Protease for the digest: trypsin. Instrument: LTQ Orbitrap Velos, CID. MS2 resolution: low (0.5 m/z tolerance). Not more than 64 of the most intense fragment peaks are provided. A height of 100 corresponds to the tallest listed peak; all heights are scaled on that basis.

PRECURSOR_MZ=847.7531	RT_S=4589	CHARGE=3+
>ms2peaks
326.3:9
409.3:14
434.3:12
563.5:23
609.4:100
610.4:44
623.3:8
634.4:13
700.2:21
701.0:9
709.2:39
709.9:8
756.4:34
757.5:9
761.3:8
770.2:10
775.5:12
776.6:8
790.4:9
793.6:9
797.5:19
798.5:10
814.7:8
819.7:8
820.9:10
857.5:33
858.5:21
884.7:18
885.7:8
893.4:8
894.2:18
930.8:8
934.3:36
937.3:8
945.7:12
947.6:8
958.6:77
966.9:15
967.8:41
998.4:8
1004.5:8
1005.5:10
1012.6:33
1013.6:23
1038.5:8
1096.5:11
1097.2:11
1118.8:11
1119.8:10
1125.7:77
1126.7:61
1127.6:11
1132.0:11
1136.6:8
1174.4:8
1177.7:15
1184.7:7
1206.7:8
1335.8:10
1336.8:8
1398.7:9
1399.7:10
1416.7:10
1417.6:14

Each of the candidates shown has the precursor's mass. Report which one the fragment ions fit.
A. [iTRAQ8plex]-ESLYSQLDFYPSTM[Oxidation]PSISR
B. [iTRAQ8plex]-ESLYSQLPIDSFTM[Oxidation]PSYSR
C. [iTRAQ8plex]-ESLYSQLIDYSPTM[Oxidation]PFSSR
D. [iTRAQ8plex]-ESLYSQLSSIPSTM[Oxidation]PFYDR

B fits best. Ion matches (b and y): 9 for A, 14 for B, 8 for C and 9 for D.

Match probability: 99%
Interpreted peaks:
b1	434.3
b7++	563.5
y5	609.4
y5 iso1	610.4
b3	634.4
y12++	709.2
y6	756.4
y6 iso1	757.5
b4	797.5
b4 iso1	798.5
y7	857.5
y7 iso1	858.5
b13-H2O++ or b5	884.7
b13++	893.4
y16-H2O++	945.7
b14++	966.9
y8	1004.5
b6	1012.6
b6 iso1	1013.6
b7	1125.7
b7 iso1	1126.7
y10	1206.7
b9	1335.8
b9 iso1	1336.8
y12-H2O	1398.7
y12-NH3	1399.7
y12	1416.7